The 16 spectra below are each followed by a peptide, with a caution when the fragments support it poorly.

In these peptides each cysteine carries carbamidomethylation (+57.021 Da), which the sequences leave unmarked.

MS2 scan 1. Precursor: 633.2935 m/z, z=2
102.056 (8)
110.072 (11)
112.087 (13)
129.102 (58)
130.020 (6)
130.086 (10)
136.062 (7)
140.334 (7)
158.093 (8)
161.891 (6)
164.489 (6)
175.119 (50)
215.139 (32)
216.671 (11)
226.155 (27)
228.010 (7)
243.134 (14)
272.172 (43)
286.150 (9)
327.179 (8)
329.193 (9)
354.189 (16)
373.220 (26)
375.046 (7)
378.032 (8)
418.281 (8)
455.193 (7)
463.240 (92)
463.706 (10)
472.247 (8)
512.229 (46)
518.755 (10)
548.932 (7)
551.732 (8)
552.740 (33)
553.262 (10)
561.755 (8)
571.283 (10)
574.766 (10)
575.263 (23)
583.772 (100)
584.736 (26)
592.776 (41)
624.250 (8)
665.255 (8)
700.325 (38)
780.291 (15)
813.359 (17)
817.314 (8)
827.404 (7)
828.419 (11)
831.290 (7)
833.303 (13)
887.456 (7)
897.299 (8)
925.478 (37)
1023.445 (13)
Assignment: LEPKEES[Phospho]PTR, probability 0.98
Fragment ions:
463.240  y8-H3PO4 2+
175.119  y1
512.229  y8 2+
700.325  y6-H3PO4
925.478  y8-H3PO4
215.139  a2
373.220  y3
780.291  y6-H2O
243.134  b2
112.087  imm. R-NH3
1023.445  y8
828.419  y7-H3PO4
571.283  y5-H3PO4
463.706  y7 2+
158.093  y1-NH3
102.056  imm. E
455.193  y7-NH3 2+

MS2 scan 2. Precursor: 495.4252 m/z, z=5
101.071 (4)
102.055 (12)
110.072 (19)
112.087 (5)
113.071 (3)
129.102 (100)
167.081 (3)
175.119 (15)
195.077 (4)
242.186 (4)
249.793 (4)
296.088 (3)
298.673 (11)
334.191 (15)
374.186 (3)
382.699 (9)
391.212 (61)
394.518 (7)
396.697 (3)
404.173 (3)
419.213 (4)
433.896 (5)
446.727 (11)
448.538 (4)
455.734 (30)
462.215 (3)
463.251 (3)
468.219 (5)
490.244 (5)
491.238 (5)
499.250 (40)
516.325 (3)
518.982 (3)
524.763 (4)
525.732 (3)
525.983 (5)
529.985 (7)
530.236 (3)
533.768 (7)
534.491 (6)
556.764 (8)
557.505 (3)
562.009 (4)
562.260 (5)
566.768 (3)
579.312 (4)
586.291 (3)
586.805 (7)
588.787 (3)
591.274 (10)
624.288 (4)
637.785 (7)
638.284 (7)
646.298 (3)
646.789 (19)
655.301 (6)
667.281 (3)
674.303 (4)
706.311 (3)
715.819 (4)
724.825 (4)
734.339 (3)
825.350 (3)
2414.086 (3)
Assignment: LKGNKHDDGTQS[Phospho]DSENAGAHRR, probability 0.90
Fragment ions:
391.212  y7 2+
499.250  y9 2+
455.734  y8 2+
110.072  imm. H
175.119  y1
334.191  y6 2+
102.055  imm. E
446.727  y8-H2O 2+
298.673  y5 2+
591.274  y11-H3PO4 2+
382.699  y7-NH3 2+
556.764  y10 2+
533.768  b10 2+
655.301  y12-H3PO4 2+
490.244  y9-H2O 2+
112.087  imm. R-NH3
579.312  y5-NH3
242.186  b2
524.763  b10-H2O 2+
101.071  imm. Q
734.339  y14-H3PO4 2+
588.787  b11-H2O 2+

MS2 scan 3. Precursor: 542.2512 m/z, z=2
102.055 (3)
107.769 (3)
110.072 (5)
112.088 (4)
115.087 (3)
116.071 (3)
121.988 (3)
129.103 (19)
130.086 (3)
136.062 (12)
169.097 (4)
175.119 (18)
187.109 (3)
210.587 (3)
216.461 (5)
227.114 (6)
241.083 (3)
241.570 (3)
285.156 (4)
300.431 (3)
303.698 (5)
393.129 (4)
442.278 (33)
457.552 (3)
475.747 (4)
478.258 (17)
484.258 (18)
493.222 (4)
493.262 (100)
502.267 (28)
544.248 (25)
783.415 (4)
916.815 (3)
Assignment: no reliable match

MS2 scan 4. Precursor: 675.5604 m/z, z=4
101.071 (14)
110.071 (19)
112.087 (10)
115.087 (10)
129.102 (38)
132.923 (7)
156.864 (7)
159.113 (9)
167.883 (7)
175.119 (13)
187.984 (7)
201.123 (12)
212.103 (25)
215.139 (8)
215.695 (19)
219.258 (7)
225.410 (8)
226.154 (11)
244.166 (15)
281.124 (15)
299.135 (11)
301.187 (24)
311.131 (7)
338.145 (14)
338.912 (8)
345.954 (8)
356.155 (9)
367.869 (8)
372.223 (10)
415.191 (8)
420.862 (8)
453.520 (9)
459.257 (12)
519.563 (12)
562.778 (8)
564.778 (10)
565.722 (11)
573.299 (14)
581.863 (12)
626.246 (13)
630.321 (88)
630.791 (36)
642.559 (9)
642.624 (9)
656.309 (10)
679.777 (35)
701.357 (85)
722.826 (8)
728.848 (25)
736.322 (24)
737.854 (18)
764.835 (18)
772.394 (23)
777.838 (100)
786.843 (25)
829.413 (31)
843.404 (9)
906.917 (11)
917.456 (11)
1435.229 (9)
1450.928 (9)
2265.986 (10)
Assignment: SRS[Phospho]HTSEGAHLDITPNSGAAGNSAGPK, probability 0.30 or S[Phospho]RSHTSEGAHLDITPNSGAAGNSAGPK, probability 0.25 or SRSHTS[Phospho]EGAHLDITPNSGAAGNSAGPK, probability 0.20 or SRSHT[Phospho]SEGAHLDITPNSGAAGNSAGPK, probability 0.20
Fragment ions, assuming the first:
777.838  b14-H2O 2+
630.321  y7
701.357  y8
129.102  y1-H2O
630.791  b12-H3PO4 2+
679.777  b12 2+
829.413  y10
212.103  int. PN
728.848  y16 2+
786.843  b14 2+
301.187  y3
736.322  b13 2+
772.394  y9
110.071  imm. H
737.854  b14-H3PO4 2+
281.124  int. PNS-H2O
244.166  y2
573.299  y6
459.257  y5
299.135  int. PNS
226.154  y2-H2O
565.722  b10 2+
372.223  y4
112.087  imm. R-NH3
453.520  b12 3+
356.155  int. PNSG
843.404  b16-H3PO4 2+
215.139  int. IT

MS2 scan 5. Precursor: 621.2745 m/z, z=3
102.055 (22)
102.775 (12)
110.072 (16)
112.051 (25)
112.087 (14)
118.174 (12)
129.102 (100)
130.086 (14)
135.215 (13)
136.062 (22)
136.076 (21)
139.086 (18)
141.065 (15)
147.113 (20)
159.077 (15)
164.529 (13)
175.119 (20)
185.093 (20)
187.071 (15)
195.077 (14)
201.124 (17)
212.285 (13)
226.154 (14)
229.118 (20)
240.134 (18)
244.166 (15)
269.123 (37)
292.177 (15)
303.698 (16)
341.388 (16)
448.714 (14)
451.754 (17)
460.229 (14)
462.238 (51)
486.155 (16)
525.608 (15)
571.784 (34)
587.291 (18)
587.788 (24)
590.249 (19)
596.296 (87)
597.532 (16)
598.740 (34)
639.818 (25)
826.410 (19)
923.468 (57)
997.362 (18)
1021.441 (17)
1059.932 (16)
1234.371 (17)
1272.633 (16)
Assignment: no confident match

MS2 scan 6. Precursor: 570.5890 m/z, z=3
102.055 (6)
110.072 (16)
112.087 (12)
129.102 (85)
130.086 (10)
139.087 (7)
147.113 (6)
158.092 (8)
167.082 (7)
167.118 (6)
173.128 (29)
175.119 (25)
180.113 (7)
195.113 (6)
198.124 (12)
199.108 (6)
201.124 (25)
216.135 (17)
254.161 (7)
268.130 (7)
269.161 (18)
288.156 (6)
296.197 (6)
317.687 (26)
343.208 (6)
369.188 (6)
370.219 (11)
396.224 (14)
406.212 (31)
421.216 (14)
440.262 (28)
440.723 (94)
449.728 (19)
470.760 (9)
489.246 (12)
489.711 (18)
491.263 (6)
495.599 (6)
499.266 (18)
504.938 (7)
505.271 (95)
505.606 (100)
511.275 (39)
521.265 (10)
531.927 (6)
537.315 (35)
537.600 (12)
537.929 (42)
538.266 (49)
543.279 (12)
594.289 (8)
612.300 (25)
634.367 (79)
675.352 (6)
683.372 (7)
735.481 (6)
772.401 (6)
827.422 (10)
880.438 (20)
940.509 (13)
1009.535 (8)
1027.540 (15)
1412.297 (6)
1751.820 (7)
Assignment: no peptide assigned

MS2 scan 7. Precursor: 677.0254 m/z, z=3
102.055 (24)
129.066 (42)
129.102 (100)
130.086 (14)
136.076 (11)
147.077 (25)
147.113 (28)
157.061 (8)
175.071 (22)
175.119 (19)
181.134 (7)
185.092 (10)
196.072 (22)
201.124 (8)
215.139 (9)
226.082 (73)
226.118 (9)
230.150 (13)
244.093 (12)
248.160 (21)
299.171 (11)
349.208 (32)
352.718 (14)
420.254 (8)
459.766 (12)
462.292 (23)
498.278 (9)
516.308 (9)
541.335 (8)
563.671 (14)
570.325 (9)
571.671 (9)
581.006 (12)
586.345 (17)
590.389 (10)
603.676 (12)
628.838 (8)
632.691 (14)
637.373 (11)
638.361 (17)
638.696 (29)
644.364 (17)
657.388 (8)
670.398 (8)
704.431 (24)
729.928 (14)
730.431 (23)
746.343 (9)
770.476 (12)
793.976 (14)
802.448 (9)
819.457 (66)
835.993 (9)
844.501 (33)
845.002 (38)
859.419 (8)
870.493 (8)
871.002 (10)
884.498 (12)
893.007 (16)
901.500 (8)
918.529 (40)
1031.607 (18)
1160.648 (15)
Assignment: SSS[Phospho]TKGKLELVDNKITTK, probability 0.50 or SS[Phospho]STKGKLELVDNKITTK, probability 0.25 or S[Phospho]SSTKGKLELVDNKITTK, probability 0.20
Fragment ions, assuming the first:
129.102  y1-H2O
819.457  y7
918.529  y8
845.002  y15 2+ iso1
844.501  y15 2+
349.208  y3
147.113  y1
147.077  a2
102.055  imm. E
704.431  y6
730.431  y13 2+ iso1
462.292  y4
175.071  b2
248.160  y2
1031.607  y9
644.364  p-H3PO4 3+
1160.648  y10
793.976  y14 2+
130.086  y1-NH3
729.928  y13 2+
352.718  y6 2+
230.150  y2-H2O
459.766  y8 2+
244.093  b3-H3PO4
637.373  y11 2+
590.389  y5
516.308  y9 2+
835.993  y15-NH3 2+
215.139  int. IT
157.061  b2-H2O
901.500  y8-NH3

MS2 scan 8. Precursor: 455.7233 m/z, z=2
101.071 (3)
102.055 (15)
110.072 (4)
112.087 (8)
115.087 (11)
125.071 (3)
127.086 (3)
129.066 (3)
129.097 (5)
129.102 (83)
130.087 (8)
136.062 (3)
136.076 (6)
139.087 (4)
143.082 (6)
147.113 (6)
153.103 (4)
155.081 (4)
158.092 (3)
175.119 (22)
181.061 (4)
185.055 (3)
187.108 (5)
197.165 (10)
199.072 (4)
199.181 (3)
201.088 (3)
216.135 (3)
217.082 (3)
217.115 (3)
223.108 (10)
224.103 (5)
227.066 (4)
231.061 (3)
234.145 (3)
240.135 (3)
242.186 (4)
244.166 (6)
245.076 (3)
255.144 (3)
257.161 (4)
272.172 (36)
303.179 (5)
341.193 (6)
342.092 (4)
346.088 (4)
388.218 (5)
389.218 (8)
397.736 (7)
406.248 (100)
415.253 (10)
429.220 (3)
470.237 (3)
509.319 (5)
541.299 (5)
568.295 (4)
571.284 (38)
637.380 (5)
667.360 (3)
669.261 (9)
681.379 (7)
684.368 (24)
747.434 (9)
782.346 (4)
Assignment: KITES[Phospho]PR, probability 0.98
Fragment ions:
571.284  y5-H3PO4
272.172  y2
684.368  y6-H3PO4
175.119  y1
102.055  imm. E
669.261  y5
112.087  imm. R-NH3
341.193  y3-H3PO4
541.299  b5-H3PO4
782.346  y6
242.186  b2
255.144  y2-NH3
158.092  y1-NH3
470.237  y4-H3PO4

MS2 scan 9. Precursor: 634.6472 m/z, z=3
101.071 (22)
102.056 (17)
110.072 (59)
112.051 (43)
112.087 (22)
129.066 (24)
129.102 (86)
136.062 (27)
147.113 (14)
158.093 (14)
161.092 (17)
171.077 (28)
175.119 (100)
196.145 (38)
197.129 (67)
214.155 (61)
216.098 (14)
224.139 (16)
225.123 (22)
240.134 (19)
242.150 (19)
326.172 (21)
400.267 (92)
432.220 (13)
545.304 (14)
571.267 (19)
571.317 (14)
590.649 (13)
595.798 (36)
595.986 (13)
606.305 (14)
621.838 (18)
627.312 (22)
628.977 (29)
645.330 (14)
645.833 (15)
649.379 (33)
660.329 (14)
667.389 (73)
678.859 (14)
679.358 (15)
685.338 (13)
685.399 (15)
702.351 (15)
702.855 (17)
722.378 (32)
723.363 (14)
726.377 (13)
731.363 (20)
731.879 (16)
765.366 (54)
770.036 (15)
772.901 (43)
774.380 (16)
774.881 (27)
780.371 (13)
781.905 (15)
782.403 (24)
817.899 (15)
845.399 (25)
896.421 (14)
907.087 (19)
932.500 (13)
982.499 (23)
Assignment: not identified

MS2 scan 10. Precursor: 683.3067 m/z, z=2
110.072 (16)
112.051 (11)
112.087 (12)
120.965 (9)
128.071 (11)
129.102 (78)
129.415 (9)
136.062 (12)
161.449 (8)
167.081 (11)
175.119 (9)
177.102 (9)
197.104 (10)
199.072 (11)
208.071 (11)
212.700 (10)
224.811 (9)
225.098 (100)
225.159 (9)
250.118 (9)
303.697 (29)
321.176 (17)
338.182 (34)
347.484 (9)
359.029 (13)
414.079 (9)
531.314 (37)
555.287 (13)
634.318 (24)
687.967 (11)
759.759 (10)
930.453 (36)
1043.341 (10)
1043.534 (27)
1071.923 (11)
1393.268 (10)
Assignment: no confident match

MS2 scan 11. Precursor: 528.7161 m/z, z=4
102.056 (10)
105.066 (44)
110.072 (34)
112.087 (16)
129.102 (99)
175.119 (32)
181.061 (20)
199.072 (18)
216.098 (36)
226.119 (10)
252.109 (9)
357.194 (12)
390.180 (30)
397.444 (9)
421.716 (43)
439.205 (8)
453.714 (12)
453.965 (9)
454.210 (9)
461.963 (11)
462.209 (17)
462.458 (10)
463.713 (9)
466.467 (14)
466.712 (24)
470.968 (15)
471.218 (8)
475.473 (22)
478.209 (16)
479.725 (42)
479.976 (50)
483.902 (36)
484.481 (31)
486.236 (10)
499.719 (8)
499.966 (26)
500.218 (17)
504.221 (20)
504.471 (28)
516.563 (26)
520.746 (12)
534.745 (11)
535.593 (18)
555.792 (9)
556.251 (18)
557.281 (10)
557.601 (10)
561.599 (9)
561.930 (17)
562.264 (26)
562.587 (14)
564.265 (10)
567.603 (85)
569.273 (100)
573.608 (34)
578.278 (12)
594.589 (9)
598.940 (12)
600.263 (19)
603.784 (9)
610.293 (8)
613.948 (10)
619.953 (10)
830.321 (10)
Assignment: SQNHSRS[Phospho]PS[Phospho]EERGHSTR, probability 0.65 or SQNHS[Phospho]RS[Phospho]PSEERGHSTR, probability 0.15 or SQNHS[Phospho]RSPS[Phospho]EERGHSTR, probability 0.15
Fragment ions, assuming the first:
569.273  y10-H3PO4 2+
421.716  y7 2+
216.098  b2
110.072  imm. H
175.119  y1
390.180  b7-H3PO4 2+
504.471  p-H3PO4 4+ iso1
504.221  p-H3PO4 4+
199.072  b2-NH3
112.087  imm. R-NH3
520.746  y9-H3PO4 2+
357.194  y6 2+
486.236  y8 2+
557.281  y5
102.056  imm. E

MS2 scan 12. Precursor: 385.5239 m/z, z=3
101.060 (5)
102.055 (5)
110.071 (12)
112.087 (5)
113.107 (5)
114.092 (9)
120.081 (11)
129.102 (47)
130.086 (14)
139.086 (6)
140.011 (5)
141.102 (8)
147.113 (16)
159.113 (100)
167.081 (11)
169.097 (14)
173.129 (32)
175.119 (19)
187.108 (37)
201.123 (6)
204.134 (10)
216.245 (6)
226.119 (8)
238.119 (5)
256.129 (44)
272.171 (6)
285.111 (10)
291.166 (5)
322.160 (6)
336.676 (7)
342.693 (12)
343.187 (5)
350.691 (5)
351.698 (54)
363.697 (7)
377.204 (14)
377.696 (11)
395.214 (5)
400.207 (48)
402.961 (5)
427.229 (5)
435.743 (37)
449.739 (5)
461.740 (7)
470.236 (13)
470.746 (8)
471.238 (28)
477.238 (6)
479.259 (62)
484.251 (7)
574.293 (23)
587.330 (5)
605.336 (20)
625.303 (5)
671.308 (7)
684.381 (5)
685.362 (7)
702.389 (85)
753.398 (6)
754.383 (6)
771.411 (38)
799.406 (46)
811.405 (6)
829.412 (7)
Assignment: VSVS[Phospho]PGRTSGK, probability 0.95
Fragment ions:
159.113  a2
702.389  y7
479.259  y10-H3PO4 2+
351.698  y7 2+
129.102  y1-H2O
771.411  y8-H3PO4
435.743  y9-H3PO4 2+
187.108  b2
605.336  y6
147.113  y1
169.097  b2-H2O
130.086  y1-NH3
342.693  y7-H2O 2+
204.134  y2
685.362  y7-NH3
291.166  y3
343.187  y7-NH3 2+
427.229  b9-H3PO4 2+
684.381  y7-H2O
112.087  imm. R-NH3
587.330  y6-H2O

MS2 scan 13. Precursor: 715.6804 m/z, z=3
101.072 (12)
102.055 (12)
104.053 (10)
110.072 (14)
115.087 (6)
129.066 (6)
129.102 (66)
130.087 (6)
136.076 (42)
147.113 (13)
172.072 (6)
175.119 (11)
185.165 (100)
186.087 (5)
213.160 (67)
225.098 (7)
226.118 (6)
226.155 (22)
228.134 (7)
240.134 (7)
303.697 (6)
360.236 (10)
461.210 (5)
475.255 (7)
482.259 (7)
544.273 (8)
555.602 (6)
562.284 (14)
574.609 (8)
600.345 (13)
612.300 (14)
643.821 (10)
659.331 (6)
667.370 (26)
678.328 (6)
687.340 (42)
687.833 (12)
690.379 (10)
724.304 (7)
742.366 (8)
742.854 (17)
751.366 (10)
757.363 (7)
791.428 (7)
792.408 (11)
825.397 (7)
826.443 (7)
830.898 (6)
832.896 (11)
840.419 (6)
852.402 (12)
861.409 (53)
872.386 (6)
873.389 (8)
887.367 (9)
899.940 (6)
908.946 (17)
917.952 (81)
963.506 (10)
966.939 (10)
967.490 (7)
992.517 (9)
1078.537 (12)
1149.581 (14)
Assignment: IVIGYQSHADTATKSGS[Phospho]TTK, probability 0.50 or IVIGYQSHADTATKS[Phospho]GSTTK, probability 0.25 or IVIGYQSHADTATKSGST[Phospho]TK, probability 0.15 or IVIGYQSHADTATKSGSTT[Phospho]K, probability 0.10
Fragment ions, assuming the first:
185.165  a2
917.952  y18-H3PO4 2+
213.160  b2
129.102  y1-H2O
861.409  y17-H3PO4 2+
687.340  y14-H3PO4 2+
136.076  imm. Y
1149.581  y12-H3PO4
110.072  imm. H
562.284  y6-H3PO4
147.113  y1
1078.537  y11-H3PO4
687.833  y14-H3PO4 2+ iso1
101.072  imm. Q
832.896  y16-H3PO4 2+
751.366  y15-H3PO4 2+
690.379  y7-H3PO4
966.939  y18 2+
963.506  y10-H3PO4
643.821  y13-H3PO4 2+
873.389  y16-NH3 2+
967.490  y19-H3PO4 2+
225.098  int. SH
791.428  y8-H3PO4
482.259  y10-H3PO4 2+
475.255  y5-H3PO4
872.386  y8-NH3
130.087  y1-NH3

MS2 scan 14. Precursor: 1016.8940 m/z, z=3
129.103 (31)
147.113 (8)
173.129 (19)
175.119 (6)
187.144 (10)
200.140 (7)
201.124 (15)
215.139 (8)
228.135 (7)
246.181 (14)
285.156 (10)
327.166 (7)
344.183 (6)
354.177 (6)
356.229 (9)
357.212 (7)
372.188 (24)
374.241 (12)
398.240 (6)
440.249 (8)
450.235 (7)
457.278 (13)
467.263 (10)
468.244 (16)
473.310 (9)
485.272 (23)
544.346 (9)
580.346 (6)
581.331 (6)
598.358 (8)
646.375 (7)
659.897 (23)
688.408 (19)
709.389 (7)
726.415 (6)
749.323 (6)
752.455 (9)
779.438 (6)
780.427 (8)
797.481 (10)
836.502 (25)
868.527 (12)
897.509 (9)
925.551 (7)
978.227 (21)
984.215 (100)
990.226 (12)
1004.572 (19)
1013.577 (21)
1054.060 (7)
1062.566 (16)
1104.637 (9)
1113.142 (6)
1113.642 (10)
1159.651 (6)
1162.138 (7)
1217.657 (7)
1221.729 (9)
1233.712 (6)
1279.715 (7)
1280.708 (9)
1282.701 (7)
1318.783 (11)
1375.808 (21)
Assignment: SLGNILQAKPTSS[Phospho]PAKGPPQKAGPVAVQVK, probability 0.70 or SLGNILQAKPT[Phospho]SSPAKGPPQKAGPVAVQVK, probability 0.15 or SLGNILQAKPTS[Phospho]SPAKGPPQKAGPVAVQVK, probability 0.10
Fragment ions, assuming the first:
129.103  y1-H2O
836.502  y17 2+
372.188  b4
659.897  y13 2+
485.272  b5
1013.577  y21-H3PO4 2+
1375.808  y14
688.408  y14 2+
173.129  a2
1062.566  y21 2+
468.244  b5-NH3
201.124  b2
246.181  y2
457.278  a5
374.241  y3
868.527  y9
1318.783  y13
467.263  b5-H2O
1113.642  y23-H3PO4 2+ iso1
285.156  int. LGN
1221.729  y12
473.310  y4
752.455  y15 2+
356.229  y3-H2O
544.346  y5
780.427  b8-NH3
147.113  y1
598.358  b6
1162.138  y23 2+
1054.060  y21-NH3 2+
1282.701  y25 2+
709.389  b7-NH3
925.551  b9
200.140  int. AK
357.212  y3-NH3
228.135  int. NI
1217.657  y24-NH3 2+
581.331  b6-NH3
1233.712  y25-H3PO4 2+
726.415  b7
398.240  int. LGNI
580.346  b6-H2O
779.438  b8-H2O
1113.142  y23-H3PO4 2+
354.177  b4-H2O

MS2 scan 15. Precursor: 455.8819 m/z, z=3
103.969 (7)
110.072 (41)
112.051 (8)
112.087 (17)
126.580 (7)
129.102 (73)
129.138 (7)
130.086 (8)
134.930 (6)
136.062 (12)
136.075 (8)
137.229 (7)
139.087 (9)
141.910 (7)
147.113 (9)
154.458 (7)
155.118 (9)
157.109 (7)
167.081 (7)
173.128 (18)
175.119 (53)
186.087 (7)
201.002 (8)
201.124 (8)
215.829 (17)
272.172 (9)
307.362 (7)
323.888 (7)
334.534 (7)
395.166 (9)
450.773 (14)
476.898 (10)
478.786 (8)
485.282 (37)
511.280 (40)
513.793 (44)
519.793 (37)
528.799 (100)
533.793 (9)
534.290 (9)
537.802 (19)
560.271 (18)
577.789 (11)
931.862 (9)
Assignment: none found

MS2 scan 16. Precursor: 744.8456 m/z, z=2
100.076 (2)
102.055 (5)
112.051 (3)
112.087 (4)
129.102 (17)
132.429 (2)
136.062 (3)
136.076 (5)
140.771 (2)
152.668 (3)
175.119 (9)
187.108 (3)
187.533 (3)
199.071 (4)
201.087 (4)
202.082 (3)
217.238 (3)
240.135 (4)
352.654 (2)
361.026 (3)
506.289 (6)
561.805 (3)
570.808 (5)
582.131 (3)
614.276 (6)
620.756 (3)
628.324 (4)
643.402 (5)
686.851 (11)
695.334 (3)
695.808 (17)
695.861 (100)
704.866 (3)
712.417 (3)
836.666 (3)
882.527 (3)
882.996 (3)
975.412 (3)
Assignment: YSEEGLS[Phospho]PSKRR, probability 0.95
Fragment ions:
695.861  p-H3PO4 2+
175.119  y1
506.289  y9-H3PO4 2+
102.055  imm. E
570.808  y10-H3PO4 2+
643.402  y5
136.076  imm. Y
112.087  imm. R-NH3
712.417  y6-H3PO4
882.527  y8-H3PO4

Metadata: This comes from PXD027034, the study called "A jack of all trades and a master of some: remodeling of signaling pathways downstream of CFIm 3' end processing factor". The sample comes from Homo sapiens. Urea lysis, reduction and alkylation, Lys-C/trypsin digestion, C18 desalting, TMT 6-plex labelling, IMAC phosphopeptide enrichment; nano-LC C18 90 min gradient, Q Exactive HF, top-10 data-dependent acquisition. MS/MS acquired on Q Exactive HF.